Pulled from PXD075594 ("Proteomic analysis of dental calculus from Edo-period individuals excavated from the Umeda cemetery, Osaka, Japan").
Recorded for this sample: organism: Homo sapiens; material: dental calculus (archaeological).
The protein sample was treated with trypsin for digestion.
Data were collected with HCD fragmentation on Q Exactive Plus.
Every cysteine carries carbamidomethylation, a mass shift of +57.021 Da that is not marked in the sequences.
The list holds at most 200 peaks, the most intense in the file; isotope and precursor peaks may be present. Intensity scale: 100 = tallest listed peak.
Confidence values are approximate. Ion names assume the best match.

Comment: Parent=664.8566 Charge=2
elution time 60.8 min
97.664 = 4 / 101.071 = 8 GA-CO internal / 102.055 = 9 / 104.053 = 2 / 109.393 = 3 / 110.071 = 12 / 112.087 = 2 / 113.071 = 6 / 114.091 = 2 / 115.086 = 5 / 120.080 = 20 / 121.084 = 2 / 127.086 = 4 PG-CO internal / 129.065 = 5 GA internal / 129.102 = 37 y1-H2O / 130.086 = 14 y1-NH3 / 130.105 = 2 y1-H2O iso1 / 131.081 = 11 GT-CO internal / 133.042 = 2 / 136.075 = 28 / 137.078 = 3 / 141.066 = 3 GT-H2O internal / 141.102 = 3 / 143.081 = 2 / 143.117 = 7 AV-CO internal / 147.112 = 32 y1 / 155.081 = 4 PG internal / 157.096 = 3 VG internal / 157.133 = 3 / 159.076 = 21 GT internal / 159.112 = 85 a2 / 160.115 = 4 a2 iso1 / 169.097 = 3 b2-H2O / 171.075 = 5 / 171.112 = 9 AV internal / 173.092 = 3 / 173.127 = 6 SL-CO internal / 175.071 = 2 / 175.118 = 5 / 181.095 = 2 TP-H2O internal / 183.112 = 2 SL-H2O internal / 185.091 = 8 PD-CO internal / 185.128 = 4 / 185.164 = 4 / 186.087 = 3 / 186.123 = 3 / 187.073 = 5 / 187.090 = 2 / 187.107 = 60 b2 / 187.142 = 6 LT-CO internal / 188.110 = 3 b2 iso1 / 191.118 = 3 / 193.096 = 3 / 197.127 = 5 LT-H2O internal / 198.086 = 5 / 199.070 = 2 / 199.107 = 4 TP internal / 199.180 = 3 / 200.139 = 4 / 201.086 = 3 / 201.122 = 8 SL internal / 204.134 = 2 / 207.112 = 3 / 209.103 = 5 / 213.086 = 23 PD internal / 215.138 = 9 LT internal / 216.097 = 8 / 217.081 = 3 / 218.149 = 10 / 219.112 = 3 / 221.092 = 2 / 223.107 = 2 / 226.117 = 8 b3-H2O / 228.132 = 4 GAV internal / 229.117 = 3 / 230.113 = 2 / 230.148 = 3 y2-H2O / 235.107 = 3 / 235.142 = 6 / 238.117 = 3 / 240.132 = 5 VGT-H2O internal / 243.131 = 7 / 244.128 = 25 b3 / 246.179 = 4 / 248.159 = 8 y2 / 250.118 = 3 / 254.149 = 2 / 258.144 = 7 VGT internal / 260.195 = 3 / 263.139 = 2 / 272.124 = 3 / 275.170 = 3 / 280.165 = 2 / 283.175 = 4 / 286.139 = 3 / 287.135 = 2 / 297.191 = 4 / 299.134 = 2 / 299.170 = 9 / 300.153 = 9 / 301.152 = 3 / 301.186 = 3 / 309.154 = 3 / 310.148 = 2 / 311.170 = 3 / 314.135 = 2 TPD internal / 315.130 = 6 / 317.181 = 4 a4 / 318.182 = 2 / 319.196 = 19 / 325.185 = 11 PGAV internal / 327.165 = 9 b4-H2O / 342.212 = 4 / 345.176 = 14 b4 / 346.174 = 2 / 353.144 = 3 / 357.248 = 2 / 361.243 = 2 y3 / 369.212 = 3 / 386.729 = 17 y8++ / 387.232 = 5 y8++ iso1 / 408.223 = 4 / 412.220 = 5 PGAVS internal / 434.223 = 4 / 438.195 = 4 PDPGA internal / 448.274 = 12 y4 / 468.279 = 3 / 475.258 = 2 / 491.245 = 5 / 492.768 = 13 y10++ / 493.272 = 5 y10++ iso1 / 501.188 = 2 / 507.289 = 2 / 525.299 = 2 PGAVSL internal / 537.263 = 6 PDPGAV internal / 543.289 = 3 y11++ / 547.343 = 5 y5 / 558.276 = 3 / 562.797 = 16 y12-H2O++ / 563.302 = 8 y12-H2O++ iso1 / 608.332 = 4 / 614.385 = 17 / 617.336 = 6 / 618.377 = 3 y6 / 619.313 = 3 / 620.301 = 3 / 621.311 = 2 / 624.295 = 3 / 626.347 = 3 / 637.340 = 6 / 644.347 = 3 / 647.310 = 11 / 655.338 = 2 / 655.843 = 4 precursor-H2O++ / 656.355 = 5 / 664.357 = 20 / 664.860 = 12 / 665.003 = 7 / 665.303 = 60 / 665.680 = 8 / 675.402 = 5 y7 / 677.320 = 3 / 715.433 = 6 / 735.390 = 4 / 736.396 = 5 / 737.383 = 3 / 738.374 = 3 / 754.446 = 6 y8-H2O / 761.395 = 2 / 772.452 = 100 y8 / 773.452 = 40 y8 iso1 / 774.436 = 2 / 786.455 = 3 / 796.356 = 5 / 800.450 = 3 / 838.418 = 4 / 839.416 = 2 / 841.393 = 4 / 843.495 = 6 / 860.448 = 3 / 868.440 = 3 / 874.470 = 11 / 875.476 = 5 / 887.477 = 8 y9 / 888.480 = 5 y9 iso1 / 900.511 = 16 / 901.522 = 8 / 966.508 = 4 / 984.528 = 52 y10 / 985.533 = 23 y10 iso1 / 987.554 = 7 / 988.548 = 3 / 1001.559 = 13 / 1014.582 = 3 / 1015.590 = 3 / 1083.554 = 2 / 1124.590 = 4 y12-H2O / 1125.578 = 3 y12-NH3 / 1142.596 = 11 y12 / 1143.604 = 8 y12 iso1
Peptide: SVGTPDPGAVSLTK - high
Modifications: none
Formula: C57H97N15O21
Calculated monoisotopic mass: 1327.6983 Da
Precursor error: +0.2 ppm
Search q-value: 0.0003
Order not fixed by the main ion series: S1-V2